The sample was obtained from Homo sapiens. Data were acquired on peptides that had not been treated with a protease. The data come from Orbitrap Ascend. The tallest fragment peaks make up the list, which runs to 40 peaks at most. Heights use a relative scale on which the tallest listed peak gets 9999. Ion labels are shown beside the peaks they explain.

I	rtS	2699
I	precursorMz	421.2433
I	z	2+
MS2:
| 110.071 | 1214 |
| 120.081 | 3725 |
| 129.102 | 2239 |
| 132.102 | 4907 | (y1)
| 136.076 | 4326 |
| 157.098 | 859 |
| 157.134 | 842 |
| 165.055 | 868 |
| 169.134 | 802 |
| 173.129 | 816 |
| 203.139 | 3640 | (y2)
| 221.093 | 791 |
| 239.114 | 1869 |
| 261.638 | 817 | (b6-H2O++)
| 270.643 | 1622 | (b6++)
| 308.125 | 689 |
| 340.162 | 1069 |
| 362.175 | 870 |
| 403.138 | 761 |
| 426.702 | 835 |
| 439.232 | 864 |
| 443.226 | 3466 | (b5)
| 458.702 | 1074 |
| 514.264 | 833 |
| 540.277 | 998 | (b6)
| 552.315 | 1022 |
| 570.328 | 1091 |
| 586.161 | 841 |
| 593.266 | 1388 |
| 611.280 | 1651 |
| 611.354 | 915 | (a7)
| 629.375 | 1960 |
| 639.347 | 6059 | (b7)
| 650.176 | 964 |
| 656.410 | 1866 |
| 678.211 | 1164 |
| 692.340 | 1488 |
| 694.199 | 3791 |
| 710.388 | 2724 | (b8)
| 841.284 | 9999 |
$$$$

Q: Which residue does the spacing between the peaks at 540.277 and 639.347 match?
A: A residue mass of 99.068, that of valine (V), matches the observed gap of 99.070.

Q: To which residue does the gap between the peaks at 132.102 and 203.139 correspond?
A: Gap 71.037: alanine (A), residue mass 71.037.

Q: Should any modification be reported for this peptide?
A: No modifications to list.

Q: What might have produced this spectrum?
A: GKADAPVAL
ID confidence: fairly high, 95%

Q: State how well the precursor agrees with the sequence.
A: The error is +1.8 ppm, given a calculated m/z of 421.2425.

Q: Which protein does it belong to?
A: Zinc phosphodiesterase ELAC protein 2 (ELAC2, Q9BQ52), residues 331 to 339.

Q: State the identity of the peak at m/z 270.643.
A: Ion b6++ is the peak at m/z 270.643: the first 6 residues (GKADAP), charge 2+.

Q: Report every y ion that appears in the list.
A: y1 and y2.